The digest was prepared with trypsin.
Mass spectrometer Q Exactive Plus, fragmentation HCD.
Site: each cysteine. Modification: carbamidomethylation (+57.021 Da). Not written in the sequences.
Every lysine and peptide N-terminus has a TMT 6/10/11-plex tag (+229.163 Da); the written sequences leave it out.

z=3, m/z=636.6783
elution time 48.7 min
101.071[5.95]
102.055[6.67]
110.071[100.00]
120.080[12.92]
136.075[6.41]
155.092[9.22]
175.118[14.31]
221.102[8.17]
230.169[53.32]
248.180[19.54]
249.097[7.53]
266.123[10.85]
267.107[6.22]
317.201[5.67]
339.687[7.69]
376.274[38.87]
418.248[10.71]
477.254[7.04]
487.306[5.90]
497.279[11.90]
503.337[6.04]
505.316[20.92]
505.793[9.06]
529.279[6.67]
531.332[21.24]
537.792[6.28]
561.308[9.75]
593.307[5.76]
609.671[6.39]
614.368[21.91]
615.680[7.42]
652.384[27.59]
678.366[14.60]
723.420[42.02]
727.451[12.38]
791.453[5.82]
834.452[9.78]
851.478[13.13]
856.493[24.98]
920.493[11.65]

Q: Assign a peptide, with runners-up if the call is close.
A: STLM[+15.9949]LEHQAFEK
Confidence in the match: near certain, 99%

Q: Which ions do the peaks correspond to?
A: imm. Q (101.07) | imm. E (102.06) | imm. H (110.07) | imm. F (120.08) | cleaved tag (230.17) | internal-EH-H2O (249.10) | internal-HQ (266.12) | internal-EH (267.11) | b1 (317.20) | y1 (376.27) | b2 (418.25) | y2-H2O (487.31) | a3 (503.34) | y2 (505.32) | b7^2 (529.28) | b3 (531.33) | b8^2 (593.31) | b4-CH4SO (614.37) | y3 (652.38) | b4 (678.37) | y4 (723.42) | b5-CH4SO (727.45) | b5 (791.45) | y5-NH3 (834.45) | y5 (851.48) | b6-CH4SO (856.49) | b6 (920.49)